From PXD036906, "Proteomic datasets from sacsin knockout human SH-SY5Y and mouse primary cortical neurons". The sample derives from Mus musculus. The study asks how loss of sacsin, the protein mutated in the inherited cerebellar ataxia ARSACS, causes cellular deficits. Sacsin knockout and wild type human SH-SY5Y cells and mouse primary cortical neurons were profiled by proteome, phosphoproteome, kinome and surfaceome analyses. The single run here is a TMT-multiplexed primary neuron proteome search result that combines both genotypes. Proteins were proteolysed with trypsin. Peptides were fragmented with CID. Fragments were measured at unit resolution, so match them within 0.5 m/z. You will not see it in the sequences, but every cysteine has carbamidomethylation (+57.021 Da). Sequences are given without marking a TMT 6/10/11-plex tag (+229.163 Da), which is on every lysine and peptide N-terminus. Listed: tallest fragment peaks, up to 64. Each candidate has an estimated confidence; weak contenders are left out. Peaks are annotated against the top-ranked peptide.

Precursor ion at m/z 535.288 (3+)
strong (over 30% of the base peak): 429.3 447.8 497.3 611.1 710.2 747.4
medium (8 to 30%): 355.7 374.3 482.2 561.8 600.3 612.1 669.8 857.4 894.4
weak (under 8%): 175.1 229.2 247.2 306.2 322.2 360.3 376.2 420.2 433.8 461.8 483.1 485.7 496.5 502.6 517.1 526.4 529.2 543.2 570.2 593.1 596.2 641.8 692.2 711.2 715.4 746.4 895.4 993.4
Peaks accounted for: 175.1 (y1), 322.2 (y2), 482.2 (y3), 611.1 (y4), 306.2 (y4²⁺), 710.2 (y5), 355.7 (y5²⁺), 857.4 (y6), 429.3 (y6²⁺), 502.6 (y7²⁺), 543.2 (b3), 600.3 (b4), 747.4 (b5), 374.3 (b5²⁺), 894.4 (b6), 447.8 (b6²⁺), 993.4 (b7), 497.3 (b7²⁺), 561.8 (b8²⁺), 641.8 (b9²⁺), 715.4 (b10²⁺), 483.1 (y3 M+1), 612.1 (y4 M+1), 711.2 (y5 M+1), 895.4 (b6 M+1)
Peptide candidates:
1. SIIGFFVECFR, 0.99
Mods: only the fixed ones
Molecular formula: C73[13C]4H115N16[15N]O18S
Calculated mass: 1602.8431 Da
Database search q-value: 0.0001
Source protein: A-type potassium channel modulatory protein DPP6 (Dpp6, Q9Z218)
Protein positions: 777-787
Neutral mass: 1602.842 Da
Stretches of unproven order: S1-I3